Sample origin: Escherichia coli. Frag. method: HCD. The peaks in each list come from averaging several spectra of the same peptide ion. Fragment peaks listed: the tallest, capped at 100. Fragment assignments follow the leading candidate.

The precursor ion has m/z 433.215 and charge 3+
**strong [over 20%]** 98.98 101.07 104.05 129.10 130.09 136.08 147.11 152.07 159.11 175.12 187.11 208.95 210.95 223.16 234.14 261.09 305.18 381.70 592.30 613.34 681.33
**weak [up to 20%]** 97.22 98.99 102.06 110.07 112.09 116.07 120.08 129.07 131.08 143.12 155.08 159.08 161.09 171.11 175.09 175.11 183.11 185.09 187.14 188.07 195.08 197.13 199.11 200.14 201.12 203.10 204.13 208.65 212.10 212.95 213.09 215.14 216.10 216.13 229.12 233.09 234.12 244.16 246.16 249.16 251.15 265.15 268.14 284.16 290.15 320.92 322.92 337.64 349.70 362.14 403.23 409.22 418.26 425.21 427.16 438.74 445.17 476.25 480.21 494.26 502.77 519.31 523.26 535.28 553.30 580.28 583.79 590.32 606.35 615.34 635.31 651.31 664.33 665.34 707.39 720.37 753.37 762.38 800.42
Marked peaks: 129.10 is y1-18, 104.05 is imm. M, 234.14 is y2, 147.11 is y1, 305.18 is y3, 130.09 is y1-17, 101.07 is imm. Q, 261.09 is b2, 519.31 is y5, 233.09 is a2, 606.35 is y6, 418.26 is y4, 102.06 is imm. E, 201.12 is y4-17^2+, 216.13 is y2-18, 707.39 is y7, 445.17 is b4-18, 362.14 is b3, 409.22 is y8-18^2+
Suggested sequence: METTQTSTIASK
How sure: 99%
Modified residues: none; Formula: C52H92N14O22S; Calculated monoisotopic mass: 1296.6231 Da; Explained intensity: 29%; Bond coverage: 9 of 11; Source protein: Serine transporter SdaC (sdaC, P0AAD6); Residues: 1-12